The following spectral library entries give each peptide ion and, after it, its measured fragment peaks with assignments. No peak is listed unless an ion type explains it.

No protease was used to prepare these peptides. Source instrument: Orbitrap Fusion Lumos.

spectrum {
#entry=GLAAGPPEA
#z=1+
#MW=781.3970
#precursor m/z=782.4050
127.086	7 (GP-CO internal)
143.117	2 (a2)
155.081	12 (GP internal)
171.112	3 (b2)
195.112	4 (PP internal)
199.107	1 (PE-CO internal)
201.086	2 (y2-H2O)
226.117	2 (AGP internal)
227.102	5 (PE internal)
242.149	4 (b3)
252.133	4 (GPP internal)
298.138	2 (y3-H2O)
316.149	28 (y3)
324.154	7 (PPE internal)
342.212	4 (a5)
370.206	1 (b5)
381.175	8 (GPPE internal)
395.191	1 (y4-H2O)
413.201	100 (y4)
439.264	7 (a6)
449.248	1 (b6-H2O)
452.212	4 (y5-H2O)
467.260	2 (b6)
470.222	15 (y5)
541.258	3 (y6)
612.294	1 (y7)
693.354	1 (b8)
}
Estimated probability: 98%

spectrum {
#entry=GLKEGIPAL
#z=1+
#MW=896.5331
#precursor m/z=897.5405
141.102	6 (PA-CO internal)
143.117	8 (a2)
169.097	18 (PA internal)
171.112	6 (b2)
187.071	4 (EG internal)
240.133	14 (KE-H2O internal)
242.185	5 (LK internal)
258.144	18 (KE internal)
282.144	4 (EGI-H2O internal)
297.154	5 (KEG-H2O internal)
299.207	12 (b3)
300.155	11 (EGI internal)
300.191	46 (y3)
315.165	10 (KEG internal)
400.254	28 (a4)
410.238	38 (b4-H2O)
411.222	4 (b4-NH3)
428.249	96 (b4)
457.276	5 (a5)
467.260	12 (b5-H2O)
468.246	3 (b5-NH3)
485.270	72 (b5)
570.359	90 (a6)
580.343	44 (b6-H2O)
598.354	100 (b6)
667.409	5 (a7)
695.403	3 (b7)
727.431	5 (y7)
738.448	7 (a8)
766.442	6 (b8)
}
Estimated probability: 90%